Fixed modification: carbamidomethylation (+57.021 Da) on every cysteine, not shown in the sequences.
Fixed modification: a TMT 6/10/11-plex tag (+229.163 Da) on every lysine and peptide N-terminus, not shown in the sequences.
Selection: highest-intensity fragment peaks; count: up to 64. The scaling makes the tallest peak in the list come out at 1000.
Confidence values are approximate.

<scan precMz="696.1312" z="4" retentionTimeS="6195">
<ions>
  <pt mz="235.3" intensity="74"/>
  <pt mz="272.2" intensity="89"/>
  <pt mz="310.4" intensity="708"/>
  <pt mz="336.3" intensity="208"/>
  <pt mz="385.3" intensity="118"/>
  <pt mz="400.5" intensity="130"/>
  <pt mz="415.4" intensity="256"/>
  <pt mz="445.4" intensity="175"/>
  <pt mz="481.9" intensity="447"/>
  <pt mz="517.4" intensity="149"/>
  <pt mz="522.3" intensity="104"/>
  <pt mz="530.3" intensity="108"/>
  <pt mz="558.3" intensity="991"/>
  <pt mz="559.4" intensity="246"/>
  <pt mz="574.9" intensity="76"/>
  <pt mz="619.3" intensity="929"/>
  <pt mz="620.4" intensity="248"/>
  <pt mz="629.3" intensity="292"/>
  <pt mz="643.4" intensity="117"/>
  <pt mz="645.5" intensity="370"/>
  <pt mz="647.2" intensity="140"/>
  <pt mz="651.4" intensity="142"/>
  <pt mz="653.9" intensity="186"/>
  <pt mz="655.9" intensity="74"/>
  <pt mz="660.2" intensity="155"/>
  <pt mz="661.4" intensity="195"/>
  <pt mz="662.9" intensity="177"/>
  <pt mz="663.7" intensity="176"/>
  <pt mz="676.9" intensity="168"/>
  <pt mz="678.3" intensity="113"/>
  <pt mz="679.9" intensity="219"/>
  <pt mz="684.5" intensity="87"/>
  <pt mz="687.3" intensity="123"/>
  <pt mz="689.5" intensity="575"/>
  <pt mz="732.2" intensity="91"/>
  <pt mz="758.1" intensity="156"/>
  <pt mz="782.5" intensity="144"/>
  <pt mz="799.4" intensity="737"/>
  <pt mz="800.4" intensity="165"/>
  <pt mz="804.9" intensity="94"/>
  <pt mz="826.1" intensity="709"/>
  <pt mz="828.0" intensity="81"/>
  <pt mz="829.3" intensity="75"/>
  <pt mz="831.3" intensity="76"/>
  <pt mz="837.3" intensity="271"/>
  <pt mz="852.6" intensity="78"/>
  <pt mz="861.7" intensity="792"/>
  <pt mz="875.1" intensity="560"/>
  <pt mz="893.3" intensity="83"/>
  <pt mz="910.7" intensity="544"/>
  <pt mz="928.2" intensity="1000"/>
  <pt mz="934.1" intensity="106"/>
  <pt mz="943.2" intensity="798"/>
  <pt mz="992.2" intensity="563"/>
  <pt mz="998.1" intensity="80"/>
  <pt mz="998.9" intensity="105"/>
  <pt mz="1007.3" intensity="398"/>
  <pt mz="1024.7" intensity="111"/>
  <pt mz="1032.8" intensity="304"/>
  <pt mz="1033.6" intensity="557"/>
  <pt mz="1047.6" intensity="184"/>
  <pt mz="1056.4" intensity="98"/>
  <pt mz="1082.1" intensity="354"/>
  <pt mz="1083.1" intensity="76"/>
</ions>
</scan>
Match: TNILQYASTRPPTLS(ph)PIPHIPR
Reliability: very likely
Modified residues: phosphorylation on S15; Chemical formula: C120[13C]4H203N33[15N]O36P; Mass error: +0.6 ppm; Explained intensity: 70%; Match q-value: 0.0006; From protein: Retinoblastoma-associated protein (RB1, P06400); Protein's organism: Homo sapiens; Measured neutral mass: 2780.496 Da; Order not fixed by the main ion series: T1-N2, T9-R10, P11-L14, P16-I17, P21-R22
Peak identities: 272.2 -> y(2) | 310.4 -> y(5)^2+ | 385.3 -> y(3) | 415.4 -> y(7)^2+ | 445.4 -> b(2) | 522.3 -> y(4) | 530.3 -> a(3) | 558.3 -> b(3) | 559.4 -> b(3) iso1 | 574.9 -> y(16)-H3PO4^3+ | 619.3 -> y(5) | 620.4 -> y(5) iso1 | 643.4 -> a(4) | 689.5 -> b(10)^2+ | 732.2 -> y(6) or y(13)-H3PO4^2+ | 782.5 -> y(14)-H3PO4^2+ or b(5)-NH3 | 799.4 -> b(5) | 800.4 -> b(5) iso1 | 826.1 -> y(15)-H3PO4^2+ | 828.0 -> b(13)-H2O^2+ | 829.3 -> y(7) | 831.3 -> y(14)^2+ | 837.3 -> b(13)^2+ or b(21)-H3PO4^3+ | 861.7 -> y(16)-H3PO4^2+ | 875.1 -> y(15)^2+ | 893.3 -> b(14)^2+ | 910.7 -> y(16)^2+ | 928.2 -> b(15)-H3PO4^2+ | 943.2 -> y(17)-H3PO4^2+ | 992.2 -> y(17)^2+ | 1033.6 -> b(7) | 1056.4 -> y(18)^2+ | 1082.1 -> b(17)^2+

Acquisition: Sample: Homo sapiens. Digestion protease: trypsin. For these measurements the instrument was Orbitrap Fusion Lumos and fragmentation was done by CID. Fragments were measured at unit resolution, so match them within 0.5 m/z.